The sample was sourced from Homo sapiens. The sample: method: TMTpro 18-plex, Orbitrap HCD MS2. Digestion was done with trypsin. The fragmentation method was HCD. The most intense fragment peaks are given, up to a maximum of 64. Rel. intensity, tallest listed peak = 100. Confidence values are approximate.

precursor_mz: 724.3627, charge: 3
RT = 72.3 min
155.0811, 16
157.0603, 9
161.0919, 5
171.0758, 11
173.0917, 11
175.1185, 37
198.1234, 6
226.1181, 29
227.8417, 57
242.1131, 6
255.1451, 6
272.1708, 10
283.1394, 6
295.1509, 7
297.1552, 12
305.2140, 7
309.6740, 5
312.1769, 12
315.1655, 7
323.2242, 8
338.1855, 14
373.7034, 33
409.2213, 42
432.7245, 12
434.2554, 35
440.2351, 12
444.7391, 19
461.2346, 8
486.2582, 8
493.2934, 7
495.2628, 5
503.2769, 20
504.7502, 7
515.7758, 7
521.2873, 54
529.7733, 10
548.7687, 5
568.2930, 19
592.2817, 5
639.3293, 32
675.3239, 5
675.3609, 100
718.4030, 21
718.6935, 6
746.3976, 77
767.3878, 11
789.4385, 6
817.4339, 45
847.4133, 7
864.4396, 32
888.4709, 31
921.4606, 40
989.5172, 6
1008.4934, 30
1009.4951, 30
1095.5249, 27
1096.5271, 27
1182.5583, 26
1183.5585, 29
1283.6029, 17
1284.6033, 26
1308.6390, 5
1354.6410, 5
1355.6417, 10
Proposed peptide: [TMTpro]-ESPGAAATSSSGPQAQQHR - very high, 99%
Modifications: a TMTpro tag on the N-terminus
Elemental formula: C82[13C]7H144N28[15N]2O33
Theoretical neutral mass: 2170.0688 Da
Bonds covered: 17 of 18
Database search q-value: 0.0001
Measured neutral mass: 2170.066 Da
Order not fixed by the main ion series: P3-G4
What each peak is: 175.1185 y1; 312.1769 y2; 440.2351 y3; 568.2930 y4; 639.3293 y5; 767.3878 y6; 864.4396 y7; 432.7245 y7 2+; 921.4606 y8; 461.2346 y8 2+; 1008.4934 y9; 504.7502 y9 2+; 1095.5249 y10; 1182.5583 y11; 1283.6029 y12; 1354.6410 y13; 434.2554 b1; 521.2873 b2; 675.3609 b4; 746.3976 b5; 817.4339 b6; 888.4709 b7; 989.5172 b8; 295.1509 y2-NH3; 847.4133 y7-NH3; 503.2769 b2-H2O; 493.2934 a2; 718.4030 a5; 789.4385 a6; 155.0811 internal PG; 173.0917 internal AT; 198.1234 internal PQ-CO; 226.1181 internal PQ; 242.1131 internal SPG; 283.1394 internal GPQ; 297.1552 internal PQA; 315.1655 internal AAAT; 305.2140 intact tag; 1009.4951 y9 13C; 1096.5271 y10 13C; 1183.5585 y11 13C; 1284.6033 y12 13C